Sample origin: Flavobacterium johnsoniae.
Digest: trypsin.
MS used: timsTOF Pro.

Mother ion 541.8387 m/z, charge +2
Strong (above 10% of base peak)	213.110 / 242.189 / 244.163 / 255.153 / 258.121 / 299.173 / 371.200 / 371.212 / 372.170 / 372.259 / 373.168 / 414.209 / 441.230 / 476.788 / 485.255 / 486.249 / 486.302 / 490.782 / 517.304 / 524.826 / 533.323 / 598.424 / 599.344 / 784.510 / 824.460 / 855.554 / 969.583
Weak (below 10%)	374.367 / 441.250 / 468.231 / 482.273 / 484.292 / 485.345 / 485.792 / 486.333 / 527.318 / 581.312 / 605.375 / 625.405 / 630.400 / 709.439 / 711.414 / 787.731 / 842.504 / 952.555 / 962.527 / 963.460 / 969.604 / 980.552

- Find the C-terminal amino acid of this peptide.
  Lysine (K).

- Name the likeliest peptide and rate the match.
  LNAWILKPK - 0.99

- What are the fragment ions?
  598.424 y5+; 299.173 b3+; 855.554 y7+; 372.259 y3+; 784.510 y6+; 244.163 y2+; 485.255 b4+; 969.583 y8+; 533.323 precursor-NH3++; 476.788 y8-NH3++; 484.292 internal AWIL; 711.414 b6+; 468.231 b4-NH3+; 952.555 y8-NH3+; 485.345 y4+; 581.312 b5-NH3+

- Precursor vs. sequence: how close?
  theoretical_mz=541.8397; error=-1.8 ppm.

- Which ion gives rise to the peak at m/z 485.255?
  The peak at m/z 485.255 is the ion b4+, which here means the first 4 residues (LNAW), charge 1+.

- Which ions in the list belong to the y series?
  y2, y3, y4, y5, y6, y7 and y8.

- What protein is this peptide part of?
  S9 family peptidase (BKM63_08090, A0A1J7BVX4), residues 485 to 493 (other genes whose proteins hold it: 1).